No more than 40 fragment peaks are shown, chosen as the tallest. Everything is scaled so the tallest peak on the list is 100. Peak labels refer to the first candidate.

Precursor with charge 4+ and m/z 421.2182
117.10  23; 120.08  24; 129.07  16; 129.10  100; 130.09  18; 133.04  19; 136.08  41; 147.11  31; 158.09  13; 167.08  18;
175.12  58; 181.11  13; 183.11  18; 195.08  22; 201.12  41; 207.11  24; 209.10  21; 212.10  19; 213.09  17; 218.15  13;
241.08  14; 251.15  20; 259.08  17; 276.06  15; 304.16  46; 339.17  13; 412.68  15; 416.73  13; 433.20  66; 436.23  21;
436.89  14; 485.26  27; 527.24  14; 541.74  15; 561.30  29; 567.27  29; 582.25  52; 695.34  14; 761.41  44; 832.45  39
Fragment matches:
| m/z | ion |
|---|---|
| 175.12 | y1+ +R |
| 304.16 | y2+ +E |
| 433.20 | y3+ +E |
| 561.30 | y4+ +K |
| 761.41 | y6+ +SL |
| 832.45 | y7+ +A |
| 416.73 | y7++ |
| 485.26 | y8++ +H |
| 158.09 | y1-NH3+ |
| 241.08 | b2-NH3+ |
| 339.17 | b3-H2O+ |
| 582.25 | b5-H2O+ |
| 695.34 | b6-H2O+ |
| 181.11 | internal HA-CO |
| 183.11 | internal SL-H2O |
| 201.12 | internal SL |
| 209.10 | internal HA |
| 251.15 | internal LH |
Suggested sequence: QEVQDLHASLKEER (very high)
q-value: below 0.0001
Protein match: Early endosome antigen 1 (eea1, A0A8C4NWS6)
Position in protein: 80-93
Taxon: Dicentrarchus labrax
Stretches of unproven order: Q1-L6, S9-L10

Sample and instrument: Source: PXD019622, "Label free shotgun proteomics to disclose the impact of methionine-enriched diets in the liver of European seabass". Material from Dicentrarchus labrax was analysed. The sample: material: liver; time: 85 days of feeding. Cleaved with trypsin. Instrument: Q Exactive.